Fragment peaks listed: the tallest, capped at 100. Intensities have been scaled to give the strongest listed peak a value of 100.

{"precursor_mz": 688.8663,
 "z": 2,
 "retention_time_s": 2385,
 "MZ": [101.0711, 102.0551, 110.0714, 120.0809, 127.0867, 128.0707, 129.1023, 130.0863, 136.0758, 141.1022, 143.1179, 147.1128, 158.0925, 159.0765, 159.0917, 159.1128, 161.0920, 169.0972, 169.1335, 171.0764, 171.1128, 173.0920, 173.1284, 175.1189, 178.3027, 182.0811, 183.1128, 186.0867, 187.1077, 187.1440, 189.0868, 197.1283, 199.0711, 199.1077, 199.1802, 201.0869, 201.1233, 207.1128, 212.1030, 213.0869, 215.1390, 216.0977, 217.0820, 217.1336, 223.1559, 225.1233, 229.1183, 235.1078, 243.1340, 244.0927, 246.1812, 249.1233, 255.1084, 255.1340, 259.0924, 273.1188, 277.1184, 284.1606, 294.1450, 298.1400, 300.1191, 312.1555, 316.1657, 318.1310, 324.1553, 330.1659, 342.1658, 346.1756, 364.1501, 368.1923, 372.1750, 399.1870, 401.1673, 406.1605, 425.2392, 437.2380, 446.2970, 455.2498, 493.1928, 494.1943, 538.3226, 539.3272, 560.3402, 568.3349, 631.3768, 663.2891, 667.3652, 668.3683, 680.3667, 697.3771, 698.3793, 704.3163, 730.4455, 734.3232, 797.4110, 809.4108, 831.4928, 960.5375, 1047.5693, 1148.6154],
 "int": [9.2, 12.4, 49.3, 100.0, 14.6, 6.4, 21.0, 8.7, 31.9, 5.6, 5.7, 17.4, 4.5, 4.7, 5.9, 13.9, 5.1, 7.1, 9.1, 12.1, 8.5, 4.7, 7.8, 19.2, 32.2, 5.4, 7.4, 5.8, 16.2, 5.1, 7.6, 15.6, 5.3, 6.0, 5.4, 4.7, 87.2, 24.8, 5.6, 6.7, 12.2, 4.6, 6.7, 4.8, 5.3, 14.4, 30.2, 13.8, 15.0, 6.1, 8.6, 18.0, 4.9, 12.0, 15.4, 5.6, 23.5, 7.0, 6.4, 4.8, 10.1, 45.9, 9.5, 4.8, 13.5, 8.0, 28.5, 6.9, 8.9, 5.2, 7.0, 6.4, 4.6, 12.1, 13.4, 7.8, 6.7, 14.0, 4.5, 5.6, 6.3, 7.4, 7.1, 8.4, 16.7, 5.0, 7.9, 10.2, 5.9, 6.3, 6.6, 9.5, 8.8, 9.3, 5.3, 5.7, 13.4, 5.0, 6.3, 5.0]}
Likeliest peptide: DLTSETVANSLVK 0.99
Modified residues: none
Formula: C58H101N15O23
Backbone bonds with an ion: 10 of 12
From protein: 15-hydroxyprostaglandin dehydrogenase [NAD(+)] (O3P69_006842, A0AAW0U176)
Position in protein: 241-253
Taxon: Scylla paramamosain
Precursor neutral mass: 1375.718 Da
Peaks accounted for: a_2+ at 201.1233; b_3-H2O+ at 312.1555; b_2+ at 229.1183; y_1-H2O+ at 129.1023; y_1+ at 147.1128; y_6+ at 631.3768; y_8+ at 831.4928; Imm-E at 102.0551; int. TSE-H2O at 300.1191; y_7+ at 730.4455; y_1-NH3+ at 130.0863; y_2+ at 246.1812; b_3+ at 330.1659; y_5+ at 560.3402; y_4+ at 446.2970; b_4-H2O+ at 399.1870; y_10+ at 1047.5693; int. ANS at 273.1188; y_9+ at 960.5375; y_11+ at 1148.6154; int. ANS-H2O at 255.1084; int. TSE at 318.1310

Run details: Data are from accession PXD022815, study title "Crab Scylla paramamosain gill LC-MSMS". Organism of origin: Scylla paramamosain. The protease used was trypsin. MS/MS on Orbitrap Fusion Lumos, fragmentation by HCD.